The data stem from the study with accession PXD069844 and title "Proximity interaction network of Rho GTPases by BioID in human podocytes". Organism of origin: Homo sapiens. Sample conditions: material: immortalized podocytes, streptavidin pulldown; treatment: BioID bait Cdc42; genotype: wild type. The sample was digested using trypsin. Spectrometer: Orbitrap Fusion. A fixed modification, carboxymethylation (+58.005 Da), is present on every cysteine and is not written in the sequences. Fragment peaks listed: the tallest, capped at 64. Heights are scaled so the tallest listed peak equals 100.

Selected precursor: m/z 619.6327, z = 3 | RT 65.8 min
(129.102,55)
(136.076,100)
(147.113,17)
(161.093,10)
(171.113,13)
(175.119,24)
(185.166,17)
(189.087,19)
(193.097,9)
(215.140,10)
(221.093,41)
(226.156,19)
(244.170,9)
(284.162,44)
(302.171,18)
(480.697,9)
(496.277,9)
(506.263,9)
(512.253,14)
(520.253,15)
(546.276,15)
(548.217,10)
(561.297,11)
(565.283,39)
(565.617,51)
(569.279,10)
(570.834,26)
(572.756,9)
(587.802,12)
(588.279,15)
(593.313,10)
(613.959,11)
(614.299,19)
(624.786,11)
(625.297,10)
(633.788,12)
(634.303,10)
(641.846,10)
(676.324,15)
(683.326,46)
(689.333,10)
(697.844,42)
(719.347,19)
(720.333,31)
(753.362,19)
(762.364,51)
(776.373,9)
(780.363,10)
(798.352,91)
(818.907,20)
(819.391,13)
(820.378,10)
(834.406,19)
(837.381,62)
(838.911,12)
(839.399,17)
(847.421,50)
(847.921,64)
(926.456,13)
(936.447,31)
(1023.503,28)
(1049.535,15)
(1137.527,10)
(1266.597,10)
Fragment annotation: 136.076 imm. Y, 798.352 y6, 847.921 y14++ 13C, 762.364 y12++, 565.617 y14+++ 13C, 847.421 y14++, 683.326 y5, 697.844 y11++, 221.093 b2, 565.283 y14+++, 1023.503 y8, 175.119 y1, 818.907 y13++, 753.362 y12-H2O++, 834.406 b7, 226.156 internal PK, 614.299 precursor-NH3+++ 13C, 520.253 y4, 546.276 y13+++, 512.253 y8++, 171.113 internal GL, 926.456 y7, 838.911 y14-NH3++, 633.788 y10++, 587.802 b10++, 613.959 precursor-NH3+++, 624.786 y10-H2O++, 569.279 y9++, 1266.597 y10, 1137.527 y9, 689.333 y11-NH3++, 193.097 a2
Possible sequences:
1. YGLEKENPKDYCIAR [secure]
Mods: only the fixed ones
Mass error: -0.6 ppm
Matched intensity: 61%
Bonds covered: 12 of 14
Source protein: Afadin (AFDN, P55196)
Position in protein: 285-299
Protein's organism: Homo sapiens
Stretches of unproven order: C12-A14